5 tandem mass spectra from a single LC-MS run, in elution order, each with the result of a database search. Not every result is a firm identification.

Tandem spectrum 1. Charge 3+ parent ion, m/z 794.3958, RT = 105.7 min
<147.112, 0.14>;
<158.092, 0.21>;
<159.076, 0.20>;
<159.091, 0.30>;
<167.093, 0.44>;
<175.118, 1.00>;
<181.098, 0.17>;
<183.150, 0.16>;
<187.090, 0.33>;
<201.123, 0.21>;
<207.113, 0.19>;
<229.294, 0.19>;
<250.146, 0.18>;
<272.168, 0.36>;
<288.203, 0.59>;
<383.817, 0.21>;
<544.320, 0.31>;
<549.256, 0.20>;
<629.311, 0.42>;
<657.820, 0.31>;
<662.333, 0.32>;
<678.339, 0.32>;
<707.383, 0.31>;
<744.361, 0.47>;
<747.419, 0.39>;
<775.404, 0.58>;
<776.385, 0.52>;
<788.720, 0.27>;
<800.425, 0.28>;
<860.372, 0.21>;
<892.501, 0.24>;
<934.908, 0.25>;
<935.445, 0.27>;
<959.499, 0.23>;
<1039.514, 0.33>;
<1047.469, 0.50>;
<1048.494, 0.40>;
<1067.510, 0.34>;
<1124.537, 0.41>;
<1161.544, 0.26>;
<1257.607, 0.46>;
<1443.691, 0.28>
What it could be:
  YRVENLYEGPLD(-h2o)DQYANAIR - 45%
  YRVENLYEGPLDD(-h2o)QYANAIR - 45%
The doubt is over which residue is modified.
Organism: Arabidopsis thaliana
Precursor neutral mass: 2380.166 Da
Identified fragments for the first candidate:
* 175.118 = y1
* 288.203 = y2
* 775.404 = b6
* 1047.469 = y9
* 1257.607 = y11
* 629.311 = y11^2
* 1124.537 = b9
* 1067.510 = b8
* 1039.514 = a8
* 662.333 = b5
* 544.320 = y5
* 707.383 = y6
* 657.820 = y12^2
* 1443.691 = y13
* 788.720 = parent-NH3^3
* 158.092 = y1-NH3

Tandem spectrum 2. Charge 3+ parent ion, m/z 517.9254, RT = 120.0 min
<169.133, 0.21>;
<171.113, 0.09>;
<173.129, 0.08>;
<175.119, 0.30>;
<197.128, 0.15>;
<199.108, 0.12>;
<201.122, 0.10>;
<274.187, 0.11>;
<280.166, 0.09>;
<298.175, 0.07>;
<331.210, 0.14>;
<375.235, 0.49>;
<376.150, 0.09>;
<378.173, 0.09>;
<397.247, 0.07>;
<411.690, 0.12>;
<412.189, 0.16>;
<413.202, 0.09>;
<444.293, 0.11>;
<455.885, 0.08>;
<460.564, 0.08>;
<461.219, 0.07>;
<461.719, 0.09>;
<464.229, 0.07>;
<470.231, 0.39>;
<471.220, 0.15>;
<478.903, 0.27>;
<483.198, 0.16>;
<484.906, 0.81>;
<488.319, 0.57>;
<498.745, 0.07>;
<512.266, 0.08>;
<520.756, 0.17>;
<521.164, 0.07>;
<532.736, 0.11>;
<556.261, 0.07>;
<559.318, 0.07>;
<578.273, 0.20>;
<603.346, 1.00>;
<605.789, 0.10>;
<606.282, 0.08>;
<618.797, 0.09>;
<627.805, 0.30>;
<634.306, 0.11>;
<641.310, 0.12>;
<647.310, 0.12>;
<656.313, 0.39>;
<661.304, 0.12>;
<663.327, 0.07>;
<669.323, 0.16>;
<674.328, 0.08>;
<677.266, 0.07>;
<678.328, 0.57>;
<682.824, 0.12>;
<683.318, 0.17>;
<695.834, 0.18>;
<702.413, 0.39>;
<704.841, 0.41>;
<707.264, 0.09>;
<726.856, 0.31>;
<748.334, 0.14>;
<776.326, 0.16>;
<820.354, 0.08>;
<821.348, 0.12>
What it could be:
  VPTVDVSVVDLTVR with an iron(III) ion in place of three protons (+52.911 Da); the site is not settled - 90%
Precursor neutral mass: 1550.754 Da
Identified fragments:
* 484.906 = y13^3
* 678.328 = y12^2
* 488.319 = y4
* 375.235 = y3
* 726.856 = y13^2
* 175.119 = y1
* 627.805 = y11^2
* 169.133 = a2
* 578.273 = y10^2
* 520.756 = y9^2
* 669.323 = y12-H2O^2
* 471.220 = y8^2
* 197.128 = b2
* 274.187 = y2
* 618.797 = y11-H2O^2
* 280.166 = b3-H2O
* 378.173 = y6^2
* 512.266 = b5
* 397.247 = b4
* 298.175 = b3

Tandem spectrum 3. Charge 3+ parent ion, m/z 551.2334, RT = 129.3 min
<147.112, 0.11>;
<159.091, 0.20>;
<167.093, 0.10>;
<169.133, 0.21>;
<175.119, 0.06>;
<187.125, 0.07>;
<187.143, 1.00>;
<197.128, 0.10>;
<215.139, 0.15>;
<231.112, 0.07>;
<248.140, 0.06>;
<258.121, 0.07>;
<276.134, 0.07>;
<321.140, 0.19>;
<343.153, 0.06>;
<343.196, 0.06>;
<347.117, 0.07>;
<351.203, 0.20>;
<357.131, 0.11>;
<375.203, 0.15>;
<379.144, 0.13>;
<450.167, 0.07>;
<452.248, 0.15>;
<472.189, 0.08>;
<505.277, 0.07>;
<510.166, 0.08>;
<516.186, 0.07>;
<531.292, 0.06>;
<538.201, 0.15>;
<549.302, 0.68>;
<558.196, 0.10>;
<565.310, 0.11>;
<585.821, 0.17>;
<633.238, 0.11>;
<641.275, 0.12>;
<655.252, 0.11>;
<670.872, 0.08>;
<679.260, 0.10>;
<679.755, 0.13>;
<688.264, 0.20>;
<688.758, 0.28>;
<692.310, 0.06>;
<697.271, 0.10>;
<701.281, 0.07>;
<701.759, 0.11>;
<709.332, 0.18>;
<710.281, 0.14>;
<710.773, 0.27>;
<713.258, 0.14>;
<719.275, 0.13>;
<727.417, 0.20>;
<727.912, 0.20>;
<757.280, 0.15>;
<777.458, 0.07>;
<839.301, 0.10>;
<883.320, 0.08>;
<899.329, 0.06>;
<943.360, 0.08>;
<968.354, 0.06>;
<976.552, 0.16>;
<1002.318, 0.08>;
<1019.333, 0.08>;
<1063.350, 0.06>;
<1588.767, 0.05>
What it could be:
  TIQFVDWC(cam)PTGFK and an iron(III) ion in place of three protons (+52.911 Da), position not fixed by the fragments - 90%
Precursor neutral mass: 1650.678 Da
Identified fragments:
* 187.143 = a2
* 549.302 = y5
* 710.773 = y11-NH3^2
* 159.091 = W immonium
* 351.203 = y3
* 709.332 = y6
* 452.248 = y4
* 375.203 = int. QFV
* 215.139 = b2
* 757.280 = b6
* 710.281 = y11-H2O^2
* 719.275 = y11^2
* 655.252 = y10^2
* 147.112 = y1
* 197.128 = b2-H2O
* 943.360 = b7
* 276.134 = int. QF
* 347.117 = int. WC(cam)
* 248.140 = int. QF-CO
* 692.310 = y6-NH3
* 1063.350 = y8
* 343.196 = b3
* 531.292 = y5-H2O

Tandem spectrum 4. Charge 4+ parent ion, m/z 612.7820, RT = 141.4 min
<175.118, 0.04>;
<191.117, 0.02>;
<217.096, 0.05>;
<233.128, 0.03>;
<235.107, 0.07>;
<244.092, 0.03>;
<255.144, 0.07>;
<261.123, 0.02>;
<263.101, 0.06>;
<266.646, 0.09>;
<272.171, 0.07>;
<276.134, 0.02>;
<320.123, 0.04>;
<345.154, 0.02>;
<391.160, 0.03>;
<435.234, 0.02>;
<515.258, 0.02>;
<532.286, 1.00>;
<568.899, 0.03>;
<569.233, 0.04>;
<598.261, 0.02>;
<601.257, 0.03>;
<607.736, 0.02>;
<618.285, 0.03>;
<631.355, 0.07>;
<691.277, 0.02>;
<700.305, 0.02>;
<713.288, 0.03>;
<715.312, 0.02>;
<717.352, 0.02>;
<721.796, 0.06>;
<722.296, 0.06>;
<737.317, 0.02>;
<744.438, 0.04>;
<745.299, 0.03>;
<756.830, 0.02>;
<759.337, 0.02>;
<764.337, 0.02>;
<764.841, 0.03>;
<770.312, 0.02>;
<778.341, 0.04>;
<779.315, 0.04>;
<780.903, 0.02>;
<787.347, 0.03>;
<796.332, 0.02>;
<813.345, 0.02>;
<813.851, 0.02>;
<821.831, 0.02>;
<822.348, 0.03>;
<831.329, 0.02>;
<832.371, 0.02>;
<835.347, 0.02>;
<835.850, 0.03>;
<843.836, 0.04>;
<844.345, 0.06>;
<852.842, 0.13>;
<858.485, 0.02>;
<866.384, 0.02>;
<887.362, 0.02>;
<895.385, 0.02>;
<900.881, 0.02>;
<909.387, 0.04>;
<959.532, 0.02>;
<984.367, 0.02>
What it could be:
  FDGALNVDVTEFQTNLVPYPR with an iron(III) ion in place of three protons (+52.911 Da) (unlocalised) - 90%
Precursor neutral mass: 2447.099 Da
Identified fragments:
* 532.286 = y4
* 266.646 = y4^2
* 631.355 = y5
* 272.171 = y2
* 235.107 = a2
* 255.144 = y2-NH3
* 263.101 = b2
* 744.438 = y6
* 320.123 = b3
* 175.118 = y1
* 391.160 = b4
* 618.285 = b6
* 601.257 = b6-NH3
* 244.092 = int. DGA
* 233.128 = int. PY-CO
* 435.234 = y3
* 858.485 = y7
* 866.384 = y14^2
* 276.134 = int. FQ
* 959.532 = y8
* 717.352 = b7
* 261.123 = int. PY
* 515.258 = y4-NH3
* 759.337 = y12^2

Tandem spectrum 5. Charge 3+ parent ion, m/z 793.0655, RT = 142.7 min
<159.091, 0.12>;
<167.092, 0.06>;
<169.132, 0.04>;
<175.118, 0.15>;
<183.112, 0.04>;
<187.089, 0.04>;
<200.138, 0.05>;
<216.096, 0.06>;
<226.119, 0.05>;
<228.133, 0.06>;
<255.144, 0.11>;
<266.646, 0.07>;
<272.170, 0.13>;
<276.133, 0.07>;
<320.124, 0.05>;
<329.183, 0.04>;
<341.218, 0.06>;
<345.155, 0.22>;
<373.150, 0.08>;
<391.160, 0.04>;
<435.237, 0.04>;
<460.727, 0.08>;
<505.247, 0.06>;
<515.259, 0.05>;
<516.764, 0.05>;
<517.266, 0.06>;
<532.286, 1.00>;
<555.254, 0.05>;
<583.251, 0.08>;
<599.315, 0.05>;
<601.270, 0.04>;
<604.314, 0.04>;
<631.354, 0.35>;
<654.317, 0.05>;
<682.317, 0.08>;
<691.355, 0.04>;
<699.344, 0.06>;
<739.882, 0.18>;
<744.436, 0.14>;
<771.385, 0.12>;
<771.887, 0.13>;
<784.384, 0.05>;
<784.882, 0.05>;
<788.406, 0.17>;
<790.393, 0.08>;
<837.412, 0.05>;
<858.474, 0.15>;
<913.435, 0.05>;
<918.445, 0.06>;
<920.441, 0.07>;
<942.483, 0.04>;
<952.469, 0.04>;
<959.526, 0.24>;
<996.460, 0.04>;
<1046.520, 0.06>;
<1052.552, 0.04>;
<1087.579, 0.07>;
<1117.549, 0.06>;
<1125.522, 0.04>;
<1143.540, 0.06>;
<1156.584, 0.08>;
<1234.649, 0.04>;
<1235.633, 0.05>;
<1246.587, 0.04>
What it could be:
  FD(-h2o)GALNVDVTEFQTNLVPYPR - 25%
  FDGALNVD(-h2o)VTEFQTNLVPYPR - 15%
The doubt is over which residue is modified.
Precursor neutral mass: 2376.175 Da
Identified fragments for the first candidate:
* 532.286 = y4
* 631.354 = y5
* 959.526 = y8
* 345.155 = a4
* 858.474 = y7
* 175.118 = y1
* 744.436 = y6
* 272.170 = y2
* 255.144 = y2-NH3
* 682.317 = b7-NH3
* 373.150 = b4
* 583.251 = b6-NH3
* 276.133 = int. FQ
* 266.646 = y4^2
* 1087.579 = y9
* 1143.540 = b11
* 216.096 = int. TN
* 699.344 = b7
* 228.133 = int. LN
* 515.259 = y4-NH3
* 200.138 = int. LN-CO
* 913.435 = b9
* 435.237 = y3
* 1125.522 = b11-H2O
* 1234.649 = y10
* 329.183 = int. TNL
* 996.460 = b10-H2O

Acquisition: Biological source: Arabidopsis thaliana. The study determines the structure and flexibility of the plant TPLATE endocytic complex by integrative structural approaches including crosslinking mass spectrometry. The enzyme used for digestion was trypsin.